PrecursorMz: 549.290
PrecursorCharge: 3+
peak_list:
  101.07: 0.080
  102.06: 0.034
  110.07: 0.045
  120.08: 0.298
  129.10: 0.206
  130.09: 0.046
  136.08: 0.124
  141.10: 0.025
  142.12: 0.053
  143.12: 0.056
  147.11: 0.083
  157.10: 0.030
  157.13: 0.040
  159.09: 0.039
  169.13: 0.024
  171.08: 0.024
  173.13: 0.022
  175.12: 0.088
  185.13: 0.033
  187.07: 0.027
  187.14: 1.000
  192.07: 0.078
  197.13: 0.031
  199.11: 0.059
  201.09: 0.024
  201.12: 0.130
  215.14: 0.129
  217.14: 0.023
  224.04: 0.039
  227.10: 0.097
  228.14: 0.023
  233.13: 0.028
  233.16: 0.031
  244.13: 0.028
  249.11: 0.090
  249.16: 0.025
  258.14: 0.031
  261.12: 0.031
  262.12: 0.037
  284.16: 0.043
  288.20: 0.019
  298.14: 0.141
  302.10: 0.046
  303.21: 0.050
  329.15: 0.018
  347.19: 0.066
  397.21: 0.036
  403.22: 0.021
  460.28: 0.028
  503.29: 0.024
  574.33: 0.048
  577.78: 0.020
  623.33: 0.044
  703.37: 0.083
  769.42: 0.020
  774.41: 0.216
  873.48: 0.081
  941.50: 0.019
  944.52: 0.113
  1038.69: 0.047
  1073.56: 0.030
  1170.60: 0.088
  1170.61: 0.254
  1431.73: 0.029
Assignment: TIGGFPEAVAEAAEKR
P(correct): 0.99
Elemental formula: C72H116N20O24
Theoretical neutral mass: 1644.8471 Da
Source protein: Arginine--tRNA ligase (argS, P46906)
Taxon: Bacillus subtilis
Ion assignments: 102.06 is immonium E, 120.08 is immonium F, 175.12 is y1, 187.14 is a2, 197.13 is b2-H2O, 199.11 is internal PE-CO, 201.09 is internal EA, 215.14 is b2, 227.10 is internal PE, 228.14 is internal IGG, 258.14 is internal EK, 262.12 is internal GGF, 298.14 is internal PEA, 303.21 is y2, 397.21 is internal PEAV, 503.29 is y4, 574.33 is y5, 703.37 is y6, 774.41 is y7, 873.48 is y8, 944.52 is y9, 1073.56 is y10, 1170.61 is y11, 1431.73 is y14

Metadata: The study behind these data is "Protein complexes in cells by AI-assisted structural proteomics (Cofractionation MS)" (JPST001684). Sample species: Bacillus subtilis subsp. subtilis str. 168. Conditions of this sample: strain: 168. Digestion of the proteins employed trypsin. Acquisition instrument: Q Exactive.